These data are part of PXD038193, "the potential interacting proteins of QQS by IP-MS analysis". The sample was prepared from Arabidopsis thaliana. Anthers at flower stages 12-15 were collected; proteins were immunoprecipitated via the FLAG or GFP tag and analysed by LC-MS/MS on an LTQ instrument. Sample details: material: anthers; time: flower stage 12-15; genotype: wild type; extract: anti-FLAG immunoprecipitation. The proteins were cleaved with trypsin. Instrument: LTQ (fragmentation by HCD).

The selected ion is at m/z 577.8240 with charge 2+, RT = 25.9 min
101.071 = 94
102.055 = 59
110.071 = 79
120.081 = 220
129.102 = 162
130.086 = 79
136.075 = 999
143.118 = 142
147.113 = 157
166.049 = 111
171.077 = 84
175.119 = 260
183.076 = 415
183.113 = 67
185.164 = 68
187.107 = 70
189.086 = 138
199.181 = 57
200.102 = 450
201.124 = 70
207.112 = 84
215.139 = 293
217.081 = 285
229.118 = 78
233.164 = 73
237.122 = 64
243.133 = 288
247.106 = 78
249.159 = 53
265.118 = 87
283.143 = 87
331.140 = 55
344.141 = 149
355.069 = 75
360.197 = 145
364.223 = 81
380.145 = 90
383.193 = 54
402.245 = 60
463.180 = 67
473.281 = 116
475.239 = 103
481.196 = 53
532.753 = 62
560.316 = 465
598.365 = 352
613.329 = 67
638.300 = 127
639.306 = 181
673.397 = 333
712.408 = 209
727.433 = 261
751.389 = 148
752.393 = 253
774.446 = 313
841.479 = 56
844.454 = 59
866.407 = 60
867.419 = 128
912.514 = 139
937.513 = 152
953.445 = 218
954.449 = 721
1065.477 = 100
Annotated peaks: 102.055 Imm-E, 129.102 y1-H2O, 130.086 y1-NH3, 147.113 y1, 215.139 a2, 243.133 b2, 364.223 y7^2+, 727.433 y7, 841.479 y8, 912.514 y9
Leading candidate: LEANPGDIVVK
How sure: very likely
Mods: none | Chemical formula: C51H87N13O17 | Monoisotopic mass: 1153.6343 Da | Mass error: -0.7 ppm | Matched intensity: 15% | Cleavages seen: 4 of 10 | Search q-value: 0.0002 | Precursor neutral mass: 1153.633 Da | Residues the ladder does not order: L1-E2, P5-V10
Likely interfering peptide: AQSDLYNWR/2 at m/z 576.78, with 175.119 y1, 200.102 b2, 475.239 y3, 638.300 y4, 751.389 y5, 953.445 y7